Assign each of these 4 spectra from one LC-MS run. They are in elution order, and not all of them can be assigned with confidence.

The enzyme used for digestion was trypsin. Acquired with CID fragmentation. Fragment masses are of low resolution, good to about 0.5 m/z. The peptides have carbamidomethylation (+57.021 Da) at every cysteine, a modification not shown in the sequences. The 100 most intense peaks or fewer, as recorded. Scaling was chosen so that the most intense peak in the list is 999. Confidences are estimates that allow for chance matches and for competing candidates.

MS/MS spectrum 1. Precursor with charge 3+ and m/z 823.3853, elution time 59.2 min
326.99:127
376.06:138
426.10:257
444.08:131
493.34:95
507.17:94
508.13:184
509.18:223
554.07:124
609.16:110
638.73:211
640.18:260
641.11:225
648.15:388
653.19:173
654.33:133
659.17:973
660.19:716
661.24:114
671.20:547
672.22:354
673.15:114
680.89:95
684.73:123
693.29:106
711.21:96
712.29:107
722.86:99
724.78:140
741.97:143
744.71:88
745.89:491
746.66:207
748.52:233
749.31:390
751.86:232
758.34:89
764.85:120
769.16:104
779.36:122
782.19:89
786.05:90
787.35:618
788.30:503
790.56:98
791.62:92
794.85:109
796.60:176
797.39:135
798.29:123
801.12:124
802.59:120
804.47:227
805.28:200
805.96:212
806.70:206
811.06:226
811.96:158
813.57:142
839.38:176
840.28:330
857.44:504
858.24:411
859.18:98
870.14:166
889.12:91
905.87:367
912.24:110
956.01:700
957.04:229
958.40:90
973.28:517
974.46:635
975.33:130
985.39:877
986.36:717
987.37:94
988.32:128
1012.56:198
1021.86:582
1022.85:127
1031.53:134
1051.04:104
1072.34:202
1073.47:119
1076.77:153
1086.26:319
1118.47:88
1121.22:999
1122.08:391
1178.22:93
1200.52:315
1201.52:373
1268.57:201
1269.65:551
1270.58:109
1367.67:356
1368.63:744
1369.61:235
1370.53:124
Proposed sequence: ILAQMTGTEYMQ(deam)DPDEEALRR
Confidence in the match: uncertain, 55%
Matched peaks: [(985.39, "y8"), (1368.63, "b12"), (1021.86, "y17++"), (905.87, "y15++"), (1086.26, "y18++"), (1369.61, "b12 isotope"), (684.73, "b12++"), (680.89, "y11++"), (1178.22, "y20++")]

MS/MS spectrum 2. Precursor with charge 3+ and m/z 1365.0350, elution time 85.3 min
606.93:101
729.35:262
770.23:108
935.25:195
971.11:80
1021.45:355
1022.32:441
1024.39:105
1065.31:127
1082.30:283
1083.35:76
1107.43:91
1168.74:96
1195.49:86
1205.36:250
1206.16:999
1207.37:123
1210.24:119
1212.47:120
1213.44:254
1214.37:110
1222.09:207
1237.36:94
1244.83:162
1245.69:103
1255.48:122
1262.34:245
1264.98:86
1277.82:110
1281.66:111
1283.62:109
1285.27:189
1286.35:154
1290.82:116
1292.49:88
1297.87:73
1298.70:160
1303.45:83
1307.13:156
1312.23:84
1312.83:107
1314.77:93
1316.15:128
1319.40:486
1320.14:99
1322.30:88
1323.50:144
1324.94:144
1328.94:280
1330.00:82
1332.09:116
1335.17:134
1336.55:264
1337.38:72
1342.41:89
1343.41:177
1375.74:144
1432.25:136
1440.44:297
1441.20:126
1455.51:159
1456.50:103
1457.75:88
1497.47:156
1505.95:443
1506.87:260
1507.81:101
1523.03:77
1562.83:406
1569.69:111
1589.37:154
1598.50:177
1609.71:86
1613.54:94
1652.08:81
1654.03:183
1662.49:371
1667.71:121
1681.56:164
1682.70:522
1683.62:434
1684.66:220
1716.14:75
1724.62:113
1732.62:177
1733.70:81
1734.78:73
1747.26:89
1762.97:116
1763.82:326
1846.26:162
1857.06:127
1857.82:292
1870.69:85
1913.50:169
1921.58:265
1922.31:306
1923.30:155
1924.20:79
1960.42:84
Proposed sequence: HLEGMSDQAIMELNLPTGIPIVYELDQNLKPTKPMR picked at isotope +1
Confidence in the match: outside chance, 25%
Alternatives: HLEGMSDQAIMELN(deam)LPTGIPIVYELDQNLKPTKPMR - outside chance, 20%; HLEGMSDQ(deam)AIMELNLPTGIPIVYELDQNLKPTKPMR - outside chance, 15%; HLEGMSDQAIMELNLPTGIPIVYELDQN(deam)LKPTKPMR - outside chance, 5%
Matched peaks for the leading candidate: [(1682.70, "b15"), (1319.40, "y23++"), (1505.95, "y26++"), (1683.62, "b15 isotope"), (1562.83, "y27++"), (1021.45, "y17++"), (1921.58, "y34++"), (729.35, "y6"), (1213.44, "b11"), (1262.34, "y22++ or b23++"), (1455.51, "b13"), (1375.74, "y24++"), (1857.06, "y33++"), (1212.47, "y10"), (1762.97, "y31++"), (1569.69, "y13 or b14"), (1214.37, "b11 isotope"), (770.23, "b7"), (1456.50, "b13 isotope"), (1342.41, "b12"), (1195.49, "b11-H2O or y10-NH3")]

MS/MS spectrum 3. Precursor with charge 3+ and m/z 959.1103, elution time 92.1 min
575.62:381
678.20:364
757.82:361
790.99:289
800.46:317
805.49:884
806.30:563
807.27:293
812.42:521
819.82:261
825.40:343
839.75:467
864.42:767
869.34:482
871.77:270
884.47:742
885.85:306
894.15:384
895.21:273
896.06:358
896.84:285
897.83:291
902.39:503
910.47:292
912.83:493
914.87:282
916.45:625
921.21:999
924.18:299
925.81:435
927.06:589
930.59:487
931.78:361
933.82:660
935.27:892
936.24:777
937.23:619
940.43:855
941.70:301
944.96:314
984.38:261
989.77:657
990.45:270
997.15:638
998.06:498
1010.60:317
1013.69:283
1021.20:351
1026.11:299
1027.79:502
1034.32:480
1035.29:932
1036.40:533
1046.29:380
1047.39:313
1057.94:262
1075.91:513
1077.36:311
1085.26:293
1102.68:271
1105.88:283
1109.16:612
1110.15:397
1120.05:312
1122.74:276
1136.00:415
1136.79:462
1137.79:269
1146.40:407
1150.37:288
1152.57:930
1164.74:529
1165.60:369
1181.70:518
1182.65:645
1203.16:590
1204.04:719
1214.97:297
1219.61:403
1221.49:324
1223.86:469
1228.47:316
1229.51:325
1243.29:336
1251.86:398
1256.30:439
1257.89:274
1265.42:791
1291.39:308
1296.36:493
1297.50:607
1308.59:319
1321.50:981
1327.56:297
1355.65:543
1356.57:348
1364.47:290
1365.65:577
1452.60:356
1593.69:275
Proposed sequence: IMKPQDFEYIWQN(deam)FVEQEEGESK
Confidence in the match: outside chance, 35%
Alternatives: IMKPQDFEYIWQ(deam)NFVEQEEGESK - outside chance, 30%; IMKPQDFEYIWQNFVEQ(deam)EEGESK - outside chance, 20%; IMKPQ(deam)DFEYIWQNFVEQEEGESK - outside chance, 5%
The fragments leave the site open.
Matched peaks for the leading candidate: [(1321.50, "b21++"), (1152.57, "b9"), (935.27, "y8"), (1034.32, "y9"), (1251.86, "y20++"), (678.20, "y6"), (1228.47, "b19++"), (1593.69, "y13-NH3")]

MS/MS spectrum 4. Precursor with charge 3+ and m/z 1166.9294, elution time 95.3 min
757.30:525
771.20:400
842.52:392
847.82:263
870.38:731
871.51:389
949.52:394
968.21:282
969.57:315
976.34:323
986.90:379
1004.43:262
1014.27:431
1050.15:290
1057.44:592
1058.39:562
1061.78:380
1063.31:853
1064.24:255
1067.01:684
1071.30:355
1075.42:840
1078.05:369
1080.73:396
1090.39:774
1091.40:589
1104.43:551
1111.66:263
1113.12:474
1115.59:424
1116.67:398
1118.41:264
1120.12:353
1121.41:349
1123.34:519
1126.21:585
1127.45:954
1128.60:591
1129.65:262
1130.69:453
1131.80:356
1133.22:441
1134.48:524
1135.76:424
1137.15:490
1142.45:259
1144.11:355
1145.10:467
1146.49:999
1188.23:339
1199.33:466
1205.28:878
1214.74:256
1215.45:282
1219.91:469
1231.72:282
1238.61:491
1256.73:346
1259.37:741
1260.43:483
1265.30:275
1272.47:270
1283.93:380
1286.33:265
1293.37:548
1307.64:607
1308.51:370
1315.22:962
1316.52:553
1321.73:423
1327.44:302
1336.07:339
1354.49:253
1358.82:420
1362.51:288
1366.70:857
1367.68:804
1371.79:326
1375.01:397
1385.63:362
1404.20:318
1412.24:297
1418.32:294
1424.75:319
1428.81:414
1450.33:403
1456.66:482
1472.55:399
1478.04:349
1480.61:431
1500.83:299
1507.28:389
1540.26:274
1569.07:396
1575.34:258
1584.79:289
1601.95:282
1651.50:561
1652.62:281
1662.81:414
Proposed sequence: DVLFLKDCVGPEVEN(deam)ACANPAAGTVILLENLR
Confidence in the match: uncertain, 45%
Alternatives: DVLFLKDCVGPEVENACAN(deam)PAAGTVILLENLR - outside chance, 25%
The fragments leave the site open.
Matched peaks for the leading candidate: [(1315.22, "b25++"), (1127.45, "y10"), (1366.70, "y13"), (1367.68, "y13 isotope"), (1090.39, "b9"), (870.38, "y7"), (1067.01, "b19++"), (1128.60, "y10 isotope"), (1091.40, "b9 isotope"), (757.30, "y6"), (1480.61, "y14"), (1115.59, "b20++"), (1662.81, "b31++"), (1472.55, "b13"), (949.52, "y18++"), (871.51, "y7 isotope"), (1371.79, "b26++"), (969.57, "y8"), (1362.51, "b26-H2O++"), (1215.45, "b23++"), (1265.30, "b24++"), (1540.26, "b29-H2O++"), (847.82, "y16-NH3++ or y16-H2O++"), (1142.45, "b21-NH3++ or b21-H2O++")]